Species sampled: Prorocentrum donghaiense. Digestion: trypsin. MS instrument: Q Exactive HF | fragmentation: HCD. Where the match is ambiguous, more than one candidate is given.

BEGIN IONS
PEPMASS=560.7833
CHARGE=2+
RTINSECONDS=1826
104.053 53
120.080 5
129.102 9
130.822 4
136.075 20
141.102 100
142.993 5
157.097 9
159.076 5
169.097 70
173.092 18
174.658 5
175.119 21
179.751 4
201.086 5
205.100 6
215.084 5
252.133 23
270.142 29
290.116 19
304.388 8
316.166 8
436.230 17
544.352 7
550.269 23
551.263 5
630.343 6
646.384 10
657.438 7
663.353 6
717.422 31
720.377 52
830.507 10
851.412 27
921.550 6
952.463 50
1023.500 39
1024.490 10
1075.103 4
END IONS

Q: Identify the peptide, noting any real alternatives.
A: PATMGINGFGR
Probability correct: 0.99

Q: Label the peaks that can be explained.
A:
Imm-M: 104.053
Imm-F: 120.080
a2: 141.102
b2: 169.097
AT internal: 173.092
y1: 175.119
b3-H2O: 252.133
b3: 270.142
TMG internal: 290.116
y4: 436.230
y5: 550.269
y6: 663.353
y7: 720.377
y8: 851.412
y9: 952.463
y10: 1023.500

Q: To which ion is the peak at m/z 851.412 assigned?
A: The m/z 851.412 peak is y8, meaning the last 8 residues (MGINGFGR), charge 1+.

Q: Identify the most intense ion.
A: You are looking at a2 at m/z 141.102, which corresponds to the first 2 residues (PA), charge 1+, minus CO.